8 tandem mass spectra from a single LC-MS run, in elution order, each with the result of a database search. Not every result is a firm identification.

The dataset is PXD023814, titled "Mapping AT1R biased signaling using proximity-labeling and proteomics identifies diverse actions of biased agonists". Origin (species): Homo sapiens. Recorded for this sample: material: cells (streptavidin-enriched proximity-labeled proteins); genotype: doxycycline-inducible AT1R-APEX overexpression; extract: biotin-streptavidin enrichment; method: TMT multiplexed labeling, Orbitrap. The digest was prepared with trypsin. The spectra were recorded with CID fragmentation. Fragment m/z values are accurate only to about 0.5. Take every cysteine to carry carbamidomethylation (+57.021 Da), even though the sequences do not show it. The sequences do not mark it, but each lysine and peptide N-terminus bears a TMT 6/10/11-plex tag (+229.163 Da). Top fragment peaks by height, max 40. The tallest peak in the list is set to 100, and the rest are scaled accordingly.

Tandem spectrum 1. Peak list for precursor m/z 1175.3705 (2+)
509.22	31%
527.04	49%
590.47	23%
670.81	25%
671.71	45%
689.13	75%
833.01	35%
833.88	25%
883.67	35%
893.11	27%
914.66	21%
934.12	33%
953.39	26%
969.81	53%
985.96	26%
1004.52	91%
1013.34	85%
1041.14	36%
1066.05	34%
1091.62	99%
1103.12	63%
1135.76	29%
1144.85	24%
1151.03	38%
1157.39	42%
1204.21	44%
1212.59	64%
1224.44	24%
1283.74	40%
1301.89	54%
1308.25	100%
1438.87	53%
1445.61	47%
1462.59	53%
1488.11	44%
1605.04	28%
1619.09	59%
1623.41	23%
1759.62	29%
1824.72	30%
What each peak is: none made
Top hit: unknown

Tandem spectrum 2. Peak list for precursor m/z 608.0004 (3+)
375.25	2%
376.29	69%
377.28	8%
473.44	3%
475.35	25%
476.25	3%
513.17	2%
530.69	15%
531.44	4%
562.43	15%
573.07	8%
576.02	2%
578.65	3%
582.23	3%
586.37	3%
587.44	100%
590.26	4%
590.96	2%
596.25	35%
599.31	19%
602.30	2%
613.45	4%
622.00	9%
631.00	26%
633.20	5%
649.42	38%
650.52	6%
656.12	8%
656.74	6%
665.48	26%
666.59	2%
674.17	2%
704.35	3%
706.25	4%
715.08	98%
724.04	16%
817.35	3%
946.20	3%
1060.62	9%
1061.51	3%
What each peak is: y1 (376.29), y1 iso1 (377.28), y2 (475.35), y2 iso1 (476.25), b7++ (530.69), y3 (562.43), b8++ (587.44), b3-H2O (599.31), b9-H2O++ (622.00), b9++ (631.00), y4 (649.42), y4 iso1 (650.52), b10-H2O++ (665.48), b4 (704.35), b11-H2O++ (715.08), b11++ (724.04), b5 (817.35), b7 (1060.62), b7 iso1 (1061.51)
Top hit: EEESLENISSVK
Confidence: 0.99
Molecular formula: C72[13C]8H134N16[15N]2O29
Precursor error: +1.1 ppm
Protein: Rab3 GTPase-activating protein catalytic subunit (RAB3GAP1, Q15042)
Protein positions: 794-805
Order not shown by the fragments: E1-S4, E6-N7

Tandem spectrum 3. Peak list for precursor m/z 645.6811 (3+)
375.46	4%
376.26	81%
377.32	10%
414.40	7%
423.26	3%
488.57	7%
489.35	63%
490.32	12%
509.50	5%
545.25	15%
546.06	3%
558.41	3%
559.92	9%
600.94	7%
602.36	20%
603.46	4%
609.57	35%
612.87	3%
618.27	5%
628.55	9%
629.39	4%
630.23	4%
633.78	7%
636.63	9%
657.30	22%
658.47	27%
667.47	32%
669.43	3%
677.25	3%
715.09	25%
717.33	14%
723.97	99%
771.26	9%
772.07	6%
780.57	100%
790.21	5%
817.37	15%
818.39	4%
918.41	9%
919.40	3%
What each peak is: none made
Top hit: unassigned

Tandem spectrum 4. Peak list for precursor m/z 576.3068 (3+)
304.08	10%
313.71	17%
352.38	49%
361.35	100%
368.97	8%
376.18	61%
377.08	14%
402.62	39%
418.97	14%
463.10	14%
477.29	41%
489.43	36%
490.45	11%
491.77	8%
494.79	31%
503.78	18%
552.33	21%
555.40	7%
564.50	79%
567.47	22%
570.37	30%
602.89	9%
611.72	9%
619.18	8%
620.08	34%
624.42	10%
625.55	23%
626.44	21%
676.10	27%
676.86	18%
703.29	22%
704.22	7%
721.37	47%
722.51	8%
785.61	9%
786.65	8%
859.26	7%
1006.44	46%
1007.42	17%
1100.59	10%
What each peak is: y4++ (361.35), y1 (376.18), y1 iso1 (377.08), b5++ (402.62), y5++ (418.97), y2 (477.29), b7-H2O++ (494.79), b7++ or y7-H2O++ (503.78), b8++ (552.33), p-H2O+++ (570.37), y3 (624.42), b10++ (676.10), b4 (703.29), b4 iso1 (704.22), y4 (721.37), y4 iso1 (722.51), b7 (1006.44), b7 iso1 (1007.42)
Top hit: NDPFTSDPFTK
Confidence: 0.99
Molecular formula: C73[13C]8H121N15[15N]2O24
Precursor error: +0.4 ppm
Protein: Epidermal growth factor receptor substrate 15-like 1 (EPS15L1, Q9UBC2)
Protein positions: 684-694
Order not shown by the fragments: N1-F4

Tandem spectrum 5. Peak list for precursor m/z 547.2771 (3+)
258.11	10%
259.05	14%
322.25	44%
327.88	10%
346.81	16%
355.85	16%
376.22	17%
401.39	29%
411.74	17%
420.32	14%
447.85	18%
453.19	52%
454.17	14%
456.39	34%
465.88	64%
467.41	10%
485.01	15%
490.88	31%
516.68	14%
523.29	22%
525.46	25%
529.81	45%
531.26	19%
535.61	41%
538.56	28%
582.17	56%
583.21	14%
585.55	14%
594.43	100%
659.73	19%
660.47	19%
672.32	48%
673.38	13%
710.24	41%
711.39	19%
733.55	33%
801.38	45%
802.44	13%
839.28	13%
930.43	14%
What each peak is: y2 (322.25), y5++ (355.85), b5++ (401.39), y6++ (420.32), y3 (453.19), y3 iso1 (454.17), b2 (456.39), b6++ (465.88), y7++ (485.01), b7++ (529.81), y4 (582.17), y4 iso1 (583.21), b8++ (594.43), b9++ (659.73), b4 (672.32), b4 iso1 (673.38), y5 (710.24), y5 iso1 (711.39), b10++ (733.55), b5 (801.38), b5 iso1 (802.44), y6 (839.28), b6 (930.43)
Top hit: ILSEEEQEMFR
Confidence: 0.99
Molecular formula: C68[13C]4H115N16[15N]O24S
Precursor error: -1.9 ppm
Protein: Serine/threonine-protein kinase N2 (PKN2, Q16513)
Protein positions: 965-975
Order not shown by the fragments: I1-L2, S3-E4

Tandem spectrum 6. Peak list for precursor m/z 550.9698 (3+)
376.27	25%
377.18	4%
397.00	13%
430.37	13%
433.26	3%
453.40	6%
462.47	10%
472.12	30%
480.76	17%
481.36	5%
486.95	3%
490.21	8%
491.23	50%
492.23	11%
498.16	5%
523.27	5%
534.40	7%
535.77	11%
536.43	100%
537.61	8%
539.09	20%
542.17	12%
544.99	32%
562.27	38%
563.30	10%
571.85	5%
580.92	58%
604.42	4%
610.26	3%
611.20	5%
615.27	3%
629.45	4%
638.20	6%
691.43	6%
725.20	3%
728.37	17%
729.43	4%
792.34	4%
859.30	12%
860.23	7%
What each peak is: y1 (376.27), y1 iso1 (377.18), y5++ (397.00), b6++ (430.37), y6++ (462.47), b7++ (480.76), y2 (491.23), y2 iso1 (492.23), b8-H2O++ (536.43), y3 (562.27), y3 iso1 (563.30), b9++ (580.92), b4 (615.27), y4 (691.43), b5 (728.37), b5 iso1 (729.43), y5 (792.34), b6 (859.30), b6 iso1 (860.23)
Top hit: AWGAIMTEADK
Confidence: 0.99
Molecular formula: C68[13C]8H121N15[15N]2O21S
Precursor error: +1.4 ppm
Protein: Protein kinase C and casein kinase substrate in neurons protein 1 (PACSIN1, Q9BY11)
Protein positions: 83-93
Order not shown by the fragments: A1-A4

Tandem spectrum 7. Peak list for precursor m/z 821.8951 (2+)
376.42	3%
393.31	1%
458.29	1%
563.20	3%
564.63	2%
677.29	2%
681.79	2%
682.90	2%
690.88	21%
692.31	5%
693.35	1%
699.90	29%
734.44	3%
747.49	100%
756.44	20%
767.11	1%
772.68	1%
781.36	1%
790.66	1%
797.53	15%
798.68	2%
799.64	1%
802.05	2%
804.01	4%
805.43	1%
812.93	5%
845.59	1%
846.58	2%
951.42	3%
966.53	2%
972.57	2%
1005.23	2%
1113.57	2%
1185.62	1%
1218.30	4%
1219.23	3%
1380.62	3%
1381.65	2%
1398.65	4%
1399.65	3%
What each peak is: b3 (563.20), y6 (677.29), b4 (692.31), b4 iso1 (693.35), p-H2O++ (812.93), y9 (951.42), b7 (966.53), b11-H2O (1380.62), b11-H2O iso1 (1381.65), b11 (1398.65), b11 iso1 (1399.65)
Top hit: YGLEGGCTDDTLL
Confidence: 0.90
Molecular formula: C67[13C]4H112N15[15N]O26S
Precursor error: -0.1 ppm
Protein: Adiponectin receptor protein 1 (ADIPOR1, Q96A54)
Protein positions: 363-375
Order not shown by the fragments: Y1-L3, G5-C7, T8-T11

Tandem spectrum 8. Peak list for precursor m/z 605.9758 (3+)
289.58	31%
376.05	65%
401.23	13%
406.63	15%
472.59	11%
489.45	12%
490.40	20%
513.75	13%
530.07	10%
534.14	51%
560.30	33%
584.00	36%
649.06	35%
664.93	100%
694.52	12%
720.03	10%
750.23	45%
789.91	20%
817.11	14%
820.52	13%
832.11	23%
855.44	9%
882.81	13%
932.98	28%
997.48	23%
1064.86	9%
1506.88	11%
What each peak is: none made
Top hit: none found